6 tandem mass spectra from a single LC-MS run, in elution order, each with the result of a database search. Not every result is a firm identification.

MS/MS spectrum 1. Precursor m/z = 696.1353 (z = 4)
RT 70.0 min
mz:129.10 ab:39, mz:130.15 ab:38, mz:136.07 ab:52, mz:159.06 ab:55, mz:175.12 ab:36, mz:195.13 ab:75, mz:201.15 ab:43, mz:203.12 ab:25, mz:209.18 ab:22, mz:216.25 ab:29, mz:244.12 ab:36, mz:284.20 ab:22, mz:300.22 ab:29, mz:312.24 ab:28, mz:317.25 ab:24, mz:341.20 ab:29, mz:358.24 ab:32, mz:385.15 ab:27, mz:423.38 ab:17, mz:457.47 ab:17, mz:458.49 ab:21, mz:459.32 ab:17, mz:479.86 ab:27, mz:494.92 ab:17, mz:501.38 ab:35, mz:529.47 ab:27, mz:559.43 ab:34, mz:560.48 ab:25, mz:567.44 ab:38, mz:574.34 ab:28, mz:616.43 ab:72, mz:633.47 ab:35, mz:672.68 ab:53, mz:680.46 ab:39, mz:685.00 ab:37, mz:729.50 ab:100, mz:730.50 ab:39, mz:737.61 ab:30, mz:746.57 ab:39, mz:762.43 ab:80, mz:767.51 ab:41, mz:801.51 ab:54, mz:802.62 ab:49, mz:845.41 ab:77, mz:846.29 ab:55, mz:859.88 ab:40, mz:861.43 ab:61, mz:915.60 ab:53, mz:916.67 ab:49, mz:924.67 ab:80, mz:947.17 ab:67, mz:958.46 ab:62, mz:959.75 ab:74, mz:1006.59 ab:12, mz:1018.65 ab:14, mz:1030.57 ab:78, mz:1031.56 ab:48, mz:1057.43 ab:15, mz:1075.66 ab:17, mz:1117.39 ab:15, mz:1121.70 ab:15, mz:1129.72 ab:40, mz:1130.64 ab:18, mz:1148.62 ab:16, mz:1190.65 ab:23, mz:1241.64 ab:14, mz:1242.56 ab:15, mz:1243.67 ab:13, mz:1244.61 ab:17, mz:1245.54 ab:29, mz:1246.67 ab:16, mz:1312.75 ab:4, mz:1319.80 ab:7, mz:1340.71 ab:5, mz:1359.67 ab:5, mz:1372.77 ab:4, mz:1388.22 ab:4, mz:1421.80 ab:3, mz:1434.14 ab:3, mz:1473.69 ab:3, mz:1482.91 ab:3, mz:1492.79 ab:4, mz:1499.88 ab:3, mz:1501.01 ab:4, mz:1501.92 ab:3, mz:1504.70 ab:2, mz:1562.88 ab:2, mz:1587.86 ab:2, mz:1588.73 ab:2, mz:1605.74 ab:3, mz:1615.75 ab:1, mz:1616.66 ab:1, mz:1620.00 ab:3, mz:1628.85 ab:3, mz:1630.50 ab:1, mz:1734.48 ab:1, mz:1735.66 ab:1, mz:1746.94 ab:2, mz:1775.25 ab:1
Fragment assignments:
633.47 y6
317.25 y6^2+
762.43 y7 +E
861.43 y8 +V
958.46 y18^2+
341.20 b3 +RAI
567.44 b5 +LL
284.20 b5^2+
680.46 b6 +L
767.51 b7 +S
672.68 b13^2+
746.57 b14^2+ +F
859.88 b16^2+ +IN
924.67 b17^2+ +E
216.25 y2-H2O
1504.70 y14-H2O
1473.69 b14-H2O
737.61 b14-H2O^2+
1587.86 b15-NH3
129.10 a1 or y1-H2O
1588.73 b15-NH3 isotope
Candidate: RAILLLSPQGAHSFINEAVETNLASK selected as M+2
P(correct): 99%
Other possibilities: none found
Modified residues: none
Chemical formula: C123H203N35O38

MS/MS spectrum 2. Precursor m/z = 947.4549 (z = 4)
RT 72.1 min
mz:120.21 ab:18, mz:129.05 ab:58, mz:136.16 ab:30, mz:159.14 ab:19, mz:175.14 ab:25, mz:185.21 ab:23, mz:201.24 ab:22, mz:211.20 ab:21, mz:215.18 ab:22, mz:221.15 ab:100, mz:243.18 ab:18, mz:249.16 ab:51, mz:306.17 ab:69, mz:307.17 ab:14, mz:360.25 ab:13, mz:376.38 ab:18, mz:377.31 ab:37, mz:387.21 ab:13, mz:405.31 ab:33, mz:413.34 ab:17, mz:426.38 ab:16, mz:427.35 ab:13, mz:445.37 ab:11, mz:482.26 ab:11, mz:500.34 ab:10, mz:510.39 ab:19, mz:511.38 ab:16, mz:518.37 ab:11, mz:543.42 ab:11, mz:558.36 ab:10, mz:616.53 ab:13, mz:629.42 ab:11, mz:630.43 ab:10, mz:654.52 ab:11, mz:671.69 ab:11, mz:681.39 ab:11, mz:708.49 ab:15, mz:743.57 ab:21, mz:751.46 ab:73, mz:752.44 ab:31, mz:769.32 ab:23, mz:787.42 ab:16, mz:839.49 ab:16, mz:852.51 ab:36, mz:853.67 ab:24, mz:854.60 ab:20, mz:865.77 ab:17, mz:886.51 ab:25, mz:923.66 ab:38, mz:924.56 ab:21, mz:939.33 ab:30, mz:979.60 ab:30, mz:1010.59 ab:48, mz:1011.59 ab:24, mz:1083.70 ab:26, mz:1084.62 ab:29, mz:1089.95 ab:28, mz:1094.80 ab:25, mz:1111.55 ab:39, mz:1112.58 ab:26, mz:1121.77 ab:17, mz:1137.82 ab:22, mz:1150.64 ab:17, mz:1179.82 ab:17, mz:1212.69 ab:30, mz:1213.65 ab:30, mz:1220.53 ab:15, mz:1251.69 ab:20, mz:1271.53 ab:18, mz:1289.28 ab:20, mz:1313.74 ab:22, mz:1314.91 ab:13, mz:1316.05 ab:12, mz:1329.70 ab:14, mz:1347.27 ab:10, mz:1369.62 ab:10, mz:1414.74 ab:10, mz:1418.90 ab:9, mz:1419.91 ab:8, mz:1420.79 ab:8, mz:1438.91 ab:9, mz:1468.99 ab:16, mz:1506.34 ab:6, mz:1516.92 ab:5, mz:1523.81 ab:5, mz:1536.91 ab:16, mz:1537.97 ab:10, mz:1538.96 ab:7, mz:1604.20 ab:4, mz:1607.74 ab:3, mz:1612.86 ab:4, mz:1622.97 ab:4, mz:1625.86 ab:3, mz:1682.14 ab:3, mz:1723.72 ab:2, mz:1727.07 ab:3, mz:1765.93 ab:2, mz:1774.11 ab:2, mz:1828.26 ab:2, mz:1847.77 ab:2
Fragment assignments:
175.14 y1 +R
413.34 y3 +HT
654.52 y5 +QL
751.46 y6 +P
376.38 y6^2+
852.51 y7 +T
923.66 y8 +A
1010.59 y9 +S
1111.55 y10 +T
1212.69 y11 +T
1313.74 y12 +T
1414.74 y13 +T
249.16 b2 +TF
306.17 b3 +G
405.31 b4 +V
518.37 b5 +I
1523.81 b13
1516.92 y28-H2O^2+
387.21 b4-H2O
500.34 b5-H2O
221.15 a2
120.21 imm F
159.14 imm W
752.44 y6 isotope
853.67 y7 isotope
924.56 y8 isotope
1011.59 y9 isotope
1112.58 y10 isotope
1314.91 y12 isotope
Candidate: TFGVIESDPFDWEKSGTDGSLTTTTTSATPQLHTR selected as M+3
P(correct): 98%
Other possibilities: none found
Modified residues: none
Chemical formula: C164H251N43O60

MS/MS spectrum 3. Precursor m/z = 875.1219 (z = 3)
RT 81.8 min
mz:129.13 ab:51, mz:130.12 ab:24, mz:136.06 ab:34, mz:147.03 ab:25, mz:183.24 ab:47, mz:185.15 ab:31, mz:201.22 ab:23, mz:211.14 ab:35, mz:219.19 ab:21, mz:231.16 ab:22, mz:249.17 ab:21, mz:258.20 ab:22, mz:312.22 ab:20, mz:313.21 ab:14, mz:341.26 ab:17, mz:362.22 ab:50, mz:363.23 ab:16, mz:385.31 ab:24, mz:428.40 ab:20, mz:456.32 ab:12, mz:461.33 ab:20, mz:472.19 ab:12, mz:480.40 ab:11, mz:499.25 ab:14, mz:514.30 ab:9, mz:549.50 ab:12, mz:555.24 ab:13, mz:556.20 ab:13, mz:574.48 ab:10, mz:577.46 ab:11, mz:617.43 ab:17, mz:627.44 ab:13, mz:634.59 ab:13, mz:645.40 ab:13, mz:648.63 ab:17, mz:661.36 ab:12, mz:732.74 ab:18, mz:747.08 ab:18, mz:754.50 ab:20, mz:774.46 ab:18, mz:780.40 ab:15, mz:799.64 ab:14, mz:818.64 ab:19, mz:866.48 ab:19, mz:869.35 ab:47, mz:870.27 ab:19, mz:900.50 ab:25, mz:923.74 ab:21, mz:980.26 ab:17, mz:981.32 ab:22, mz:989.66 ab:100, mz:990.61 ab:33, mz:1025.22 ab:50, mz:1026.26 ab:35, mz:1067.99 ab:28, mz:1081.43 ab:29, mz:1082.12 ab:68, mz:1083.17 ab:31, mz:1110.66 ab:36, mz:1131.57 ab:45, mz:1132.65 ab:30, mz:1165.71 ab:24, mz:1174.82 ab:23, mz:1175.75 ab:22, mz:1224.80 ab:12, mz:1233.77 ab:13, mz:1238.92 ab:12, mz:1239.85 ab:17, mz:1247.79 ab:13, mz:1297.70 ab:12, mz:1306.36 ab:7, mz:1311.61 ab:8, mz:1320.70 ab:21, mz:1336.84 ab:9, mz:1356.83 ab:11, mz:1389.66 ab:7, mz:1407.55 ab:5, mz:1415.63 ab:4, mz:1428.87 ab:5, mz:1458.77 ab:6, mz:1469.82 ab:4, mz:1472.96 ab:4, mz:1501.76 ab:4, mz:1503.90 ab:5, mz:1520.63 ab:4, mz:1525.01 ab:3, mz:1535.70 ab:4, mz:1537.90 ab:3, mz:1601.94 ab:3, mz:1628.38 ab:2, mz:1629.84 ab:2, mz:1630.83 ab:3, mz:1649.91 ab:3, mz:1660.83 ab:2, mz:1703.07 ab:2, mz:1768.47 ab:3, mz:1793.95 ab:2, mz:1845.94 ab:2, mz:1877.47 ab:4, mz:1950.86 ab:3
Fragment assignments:
147.03 y1 +K
362.22 y3 +SQ
461.33 y4 +V
231.16 y4^2+
574.48 y5 +L
645.40 y6 +A
1458.77 y13
555.24 y15^3+ +GF
1793.95 y16 +M
747.08 y20^3+
1233.77 y22^2+ +ID
136.06 b2^2+ +RI
385.31 b3 +D
818.64 b14^2+
989.66 b17^2+ +IND
1025.22 b18^2+ +A
1081.43 b19^2+ +L
1131.57 b20^2+ +V
1174.82 b21^2+ +S
1238.92 b22^2+ +Q
258.20 y2-NH3
627.44 y6-H2O
1110.66 y20-H2O^2+
1224.80 y22-H2O^2+
480.40 b4-H2O
1845.94 b16-NH3
1165.71 b21-H2O^2+
129.13 a1 or y1-H2O
363.23 y3 isotope
Candidate: RIDIMVTMGFARDEINDALVSQK selected as M+1
P(correct): 98%
Other possibilities: none found
Modified residues: none
Chemical formula: C112H188N32O36S2

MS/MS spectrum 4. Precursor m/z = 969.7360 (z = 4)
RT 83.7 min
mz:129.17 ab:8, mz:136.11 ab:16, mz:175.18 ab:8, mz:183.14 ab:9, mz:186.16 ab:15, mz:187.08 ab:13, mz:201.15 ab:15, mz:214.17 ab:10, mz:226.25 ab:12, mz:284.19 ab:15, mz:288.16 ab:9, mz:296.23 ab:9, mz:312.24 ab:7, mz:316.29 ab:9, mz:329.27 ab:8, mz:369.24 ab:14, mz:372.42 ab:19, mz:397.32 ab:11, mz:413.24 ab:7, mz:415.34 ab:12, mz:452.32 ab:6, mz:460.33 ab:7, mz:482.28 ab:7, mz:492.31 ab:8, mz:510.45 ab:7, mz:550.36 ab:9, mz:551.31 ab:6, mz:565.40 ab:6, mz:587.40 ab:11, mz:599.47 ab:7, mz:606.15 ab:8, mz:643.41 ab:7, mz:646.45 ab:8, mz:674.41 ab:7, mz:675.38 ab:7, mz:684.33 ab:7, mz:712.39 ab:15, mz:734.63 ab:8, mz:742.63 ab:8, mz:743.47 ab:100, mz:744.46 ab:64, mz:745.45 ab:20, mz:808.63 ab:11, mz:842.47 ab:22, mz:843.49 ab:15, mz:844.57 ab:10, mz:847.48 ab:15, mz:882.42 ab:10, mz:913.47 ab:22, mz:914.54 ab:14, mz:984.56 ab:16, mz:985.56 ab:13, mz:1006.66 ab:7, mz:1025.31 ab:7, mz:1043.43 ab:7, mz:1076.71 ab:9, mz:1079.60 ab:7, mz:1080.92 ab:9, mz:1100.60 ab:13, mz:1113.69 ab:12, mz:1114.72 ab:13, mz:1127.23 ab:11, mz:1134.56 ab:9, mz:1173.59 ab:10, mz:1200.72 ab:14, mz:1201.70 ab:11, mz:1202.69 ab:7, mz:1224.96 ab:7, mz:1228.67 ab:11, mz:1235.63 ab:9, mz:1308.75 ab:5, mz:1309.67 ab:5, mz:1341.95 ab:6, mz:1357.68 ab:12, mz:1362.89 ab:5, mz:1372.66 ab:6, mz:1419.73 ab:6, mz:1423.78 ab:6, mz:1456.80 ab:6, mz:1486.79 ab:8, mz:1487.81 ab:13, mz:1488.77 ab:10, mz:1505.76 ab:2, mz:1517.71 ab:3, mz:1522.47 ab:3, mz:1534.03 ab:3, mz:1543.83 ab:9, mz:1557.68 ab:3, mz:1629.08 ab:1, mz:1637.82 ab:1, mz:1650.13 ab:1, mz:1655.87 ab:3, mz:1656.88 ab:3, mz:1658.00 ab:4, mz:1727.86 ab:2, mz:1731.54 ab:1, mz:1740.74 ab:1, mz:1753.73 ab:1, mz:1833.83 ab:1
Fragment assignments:
175.18 y1 +R
460.33 y4 +EVG
646.45 y6 +GE
743.47 y7 +P
372.42 y7^2+
842.47 y8 +V
913.47 y9 +A
984.56 y10 +A
1113.69 y11 +E
1200.72 y12 +S
1517.71 y15 +MSV
201.15 b2 +VT
415.34 b4 +IT
1655.87 b15
214.17 y2-H2O
183.14 b2-H2O
296.23 b3-H2O
397.32 b4-H2O
510.45 b5-H2O
136.11 imm Y
914.54 y9 isotope
1201.70 y12 isotope
1656.88 b15 isotope
Candidate: VTITLTDVNDNPPKFPQSVYQMSVSEAAVPGEEVGR selected as M+1
P(correct): 90%
Other possibilities: none found
Modified residues: none
Chemical formula: C169H268N44O58S

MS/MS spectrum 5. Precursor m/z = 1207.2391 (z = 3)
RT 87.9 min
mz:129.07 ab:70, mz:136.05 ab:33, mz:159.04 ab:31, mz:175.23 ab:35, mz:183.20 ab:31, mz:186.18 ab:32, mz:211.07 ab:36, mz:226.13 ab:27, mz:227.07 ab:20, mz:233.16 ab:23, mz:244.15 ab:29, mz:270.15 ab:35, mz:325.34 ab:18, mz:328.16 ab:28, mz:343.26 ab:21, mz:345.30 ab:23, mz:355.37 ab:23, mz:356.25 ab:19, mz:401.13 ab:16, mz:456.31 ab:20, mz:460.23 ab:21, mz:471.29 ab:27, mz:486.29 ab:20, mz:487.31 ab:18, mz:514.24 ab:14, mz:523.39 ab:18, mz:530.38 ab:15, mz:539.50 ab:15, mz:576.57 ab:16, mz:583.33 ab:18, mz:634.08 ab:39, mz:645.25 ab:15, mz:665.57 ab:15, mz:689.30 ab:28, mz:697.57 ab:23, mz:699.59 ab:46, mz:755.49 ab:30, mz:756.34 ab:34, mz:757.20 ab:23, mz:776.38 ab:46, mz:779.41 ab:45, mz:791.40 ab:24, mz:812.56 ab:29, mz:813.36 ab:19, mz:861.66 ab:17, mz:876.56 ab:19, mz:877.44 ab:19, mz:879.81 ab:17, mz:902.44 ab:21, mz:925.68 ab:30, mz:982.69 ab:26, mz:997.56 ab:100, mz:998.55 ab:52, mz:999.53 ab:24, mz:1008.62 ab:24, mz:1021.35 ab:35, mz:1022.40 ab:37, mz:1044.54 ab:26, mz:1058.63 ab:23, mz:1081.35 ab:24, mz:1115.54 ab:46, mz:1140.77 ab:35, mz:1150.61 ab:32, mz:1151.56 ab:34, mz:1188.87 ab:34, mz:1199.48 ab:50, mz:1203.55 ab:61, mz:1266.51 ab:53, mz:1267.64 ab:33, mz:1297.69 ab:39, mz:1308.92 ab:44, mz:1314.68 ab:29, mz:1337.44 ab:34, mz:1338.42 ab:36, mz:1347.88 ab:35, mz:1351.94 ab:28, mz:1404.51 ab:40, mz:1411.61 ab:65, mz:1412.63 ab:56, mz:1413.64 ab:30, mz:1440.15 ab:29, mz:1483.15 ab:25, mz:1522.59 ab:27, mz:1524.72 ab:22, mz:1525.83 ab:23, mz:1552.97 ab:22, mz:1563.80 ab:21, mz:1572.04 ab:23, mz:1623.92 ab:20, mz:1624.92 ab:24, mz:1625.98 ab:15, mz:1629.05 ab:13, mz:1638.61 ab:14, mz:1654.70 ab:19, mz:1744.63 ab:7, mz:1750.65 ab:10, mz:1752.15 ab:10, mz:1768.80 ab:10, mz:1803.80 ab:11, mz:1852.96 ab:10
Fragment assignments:
175.23 y1 +R
345.30 y3 +AV
460.23 y4 +D
689.30 y6 +ND
776.38 y7 +S
1021.35 y9 +NM
1150.61 y10 +E
1297.69 y11 +F
1411.61 y12 +N
1524.72 y13 +I
186.18 b3 +GGA
755.49 b9
997.56 b11 +IE
1151.56 b13 +PG
576.57 b13^2+
1266.51 b14 +D
634.08 b14^2+
699.59 b15^2+ +M
756.34 b16^2+ +L
1623.92 b17 +L
812.56 b17^2+
876.56 b18^2+ +Q
1522.59 b29^2+
514.24 a7
328.16 y3-NH3 or a5
998.55 b11 isotope
1267.64 b14 isotope
1412.63 y12 isotope
1525.83 y13 isotope
1624.92 b17 isotope
Candidate: GGAVAADGRIEPGDMLLQVNEINFENMSNDDAVR selected as M+2
P(correct): 70%
Other possibilities: GGAVAADGRIEPGDMLLQVNEIN[+0.9840]FENMSNDDAVR selected as M+1 (confidence 20%); GGAVAADGRIEPGDMLLQVN[+0.9840]EINFENMSNDDAVR selected as M+1 (confidence 5%)
A deamidated peptide is hard to tell from a heavier isotope of the unmodified one.

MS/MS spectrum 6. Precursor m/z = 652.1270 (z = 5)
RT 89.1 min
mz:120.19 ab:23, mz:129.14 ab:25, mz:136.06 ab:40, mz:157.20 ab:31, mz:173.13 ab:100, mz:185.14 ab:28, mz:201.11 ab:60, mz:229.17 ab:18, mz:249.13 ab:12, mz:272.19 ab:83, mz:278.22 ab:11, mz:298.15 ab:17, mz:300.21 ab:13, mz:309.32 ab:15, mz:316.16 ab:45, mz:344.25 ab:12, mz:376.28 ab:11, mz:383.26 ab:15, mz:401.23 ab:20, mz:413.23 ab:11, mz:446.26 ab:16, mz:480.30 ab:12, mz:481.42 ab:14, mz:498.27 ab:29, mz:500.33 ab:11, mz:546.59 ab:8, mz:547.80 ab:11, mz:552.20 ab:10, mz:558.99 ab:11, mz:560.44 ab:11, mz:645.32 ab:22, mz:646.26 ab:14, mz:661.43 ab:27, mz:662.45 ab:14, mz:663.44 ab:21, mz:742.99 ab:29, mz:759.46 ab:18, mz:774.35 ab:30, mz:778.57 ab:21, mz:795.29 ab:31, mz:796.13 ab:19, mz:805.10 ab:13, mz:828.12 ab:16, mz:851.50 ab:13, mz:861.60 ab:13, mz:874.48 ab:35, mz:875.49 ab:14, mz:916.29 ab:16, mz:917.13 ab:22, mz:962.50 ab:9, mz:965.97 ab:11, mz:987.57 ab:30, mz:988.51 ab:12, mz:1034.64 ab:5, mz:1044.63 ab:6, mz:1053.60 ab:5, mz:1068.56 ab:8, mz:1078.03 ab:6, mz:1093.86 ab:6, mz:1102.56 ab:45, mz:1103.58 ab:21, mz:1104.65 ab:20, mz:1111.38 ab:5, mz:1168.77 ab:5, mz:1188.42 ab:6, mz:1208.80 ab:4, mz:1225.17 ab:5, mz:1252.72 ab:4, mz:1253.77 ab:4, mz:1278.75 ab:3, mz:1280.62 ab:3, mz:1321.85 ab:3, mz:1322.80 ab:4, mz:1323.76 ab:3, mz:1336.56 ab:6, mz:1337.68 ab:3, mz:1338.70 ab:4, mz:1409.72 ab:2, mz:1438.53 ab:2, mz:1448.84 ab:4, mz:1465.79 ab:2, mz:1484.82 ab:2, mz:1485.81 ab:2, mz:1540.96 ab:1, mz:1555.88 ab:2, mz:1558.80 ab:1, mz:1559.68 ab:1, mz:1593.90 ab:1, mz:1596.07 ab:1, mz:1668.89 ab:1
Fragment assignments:
278.22 y2 +MK
962.50 y8
546.59 y9^2+ +E
1321.85 y11 +TE
661.43 y11^2+
1484.82 y12 +Y
742.99 y12^2+
1555.88 y13 +A
778.57 y13^2+
1668.89 y14 +L
916.29 y15^2+ +Y
965.97 y16^2+ +V
1034.64 y17^2+ +H
1078.03 y18^2+ +S
795.29 y20^3+ +DL
1485.81 y25^2+
401.23 b3 +ERD
201.11 b3^2+
498.27 b4 +P
645.32 b5 +F
774.35 b6 +E
1188.42 b10
663.44 b11^2+ +H
129.14 y1-H2O
383.26 b3-H2O
480.30 b4-H2O
120.19 imm F
136.06 imm Y
Candidate: ERDPFEVDLSHVYLAYTEESLRQSLMK selected as M+1
P(correct): 99%
Other possibilities: none found
Modified residues: none
Chemical formula: C144H223N37O47S

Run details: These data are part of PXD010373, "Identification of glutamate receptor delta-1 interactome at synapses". The sample material stems from Mus musculus. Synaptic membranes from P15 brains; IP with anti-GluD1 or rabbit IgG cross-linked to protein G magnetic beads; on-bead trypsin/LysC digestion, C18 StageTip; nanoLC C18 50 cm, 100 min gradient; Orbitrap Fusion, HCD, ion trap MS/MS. Recorded for this sample: strain: Swiss; material: brain synaptic membrane fraction; time: postnatal day 15; extract: immunoprecipitation, on-bead tryptic digest. The peptides result from digestion with trypsin. These are HCD spectra acquired on Orbitrap Fusion Lumos. The fragment scans are low resolution (about ±0.5 m/z).